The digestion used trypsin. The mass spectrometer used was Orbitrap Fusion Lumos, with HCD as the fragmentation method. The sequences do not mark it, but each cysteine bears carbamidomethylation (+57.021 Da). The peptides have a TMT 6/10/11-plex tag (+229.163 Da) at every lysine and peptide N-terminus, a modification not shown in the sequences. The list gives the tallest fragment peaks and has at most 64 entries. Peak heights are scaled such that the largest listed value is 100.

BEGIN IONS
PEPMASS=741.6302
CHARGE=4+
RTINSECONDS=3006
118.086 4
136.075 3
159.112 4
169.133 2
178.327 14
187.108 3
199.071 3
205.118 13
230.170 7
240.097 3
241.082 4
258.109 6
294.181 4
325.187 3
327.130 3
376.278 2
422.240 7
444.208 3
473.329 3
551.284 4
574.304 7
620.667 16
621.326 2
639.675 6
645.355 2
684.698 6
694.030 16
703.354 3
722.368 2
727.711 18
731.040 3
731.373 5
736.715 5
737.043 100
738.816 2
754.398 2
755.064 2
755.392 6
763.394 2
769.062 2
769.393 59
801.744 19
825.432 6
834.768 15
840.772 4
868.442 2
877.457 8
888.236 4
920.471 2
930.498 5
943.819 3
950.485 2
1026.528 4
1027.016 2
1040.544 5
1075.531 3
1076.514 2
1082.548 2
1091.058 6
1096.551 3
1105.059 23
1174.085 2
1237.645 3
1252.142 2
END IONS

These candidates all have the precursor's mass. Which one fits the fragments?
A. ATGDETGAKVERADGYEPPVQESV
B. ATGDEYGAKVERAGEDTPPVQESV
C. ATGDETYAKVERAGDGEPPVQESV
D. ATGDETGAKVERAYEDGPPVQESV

ATGDETGAKVERADGYEPPVQESV (A). Ion types: b and y; matched: 19 for A, 13 for B, 15 for C and 14 for D.

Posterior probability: 99%
Interpreted peaks: y1 at 118.086 | imm(Y) at 136.075 | y2-H2O at 187.108 | y2 at 205.118 | tag ion at 230.170 | int QE-H2O at 240.097 | int QE at 258.109 | int PPV at 294.181 | int PVQ at 325.187 | int PPVQ at 422.240 | y4-H2O at 444.208 | int PPVQE at 551.284 | b4 at 574.304 | b14+++ at 620.667 | b15+++ at 639.675 | b9++ at 645.355 | b16+++ at 694.030 | b5 at 703.354 | b17+++ at 737.043 | y19+++ at 754.398 | y7 at 755.392 | b18+++ at 769.393 | b19+++ at 801.744 | b20+++ at 834.768 | b21+++ at 877.457 | b22+++ at 920.471 | b14++ at 930.498 | b15-NH3++ at 950.485 | b16++ at 1040.544 | b17-NH3++ at 1096.551 | b17++ at 1105.059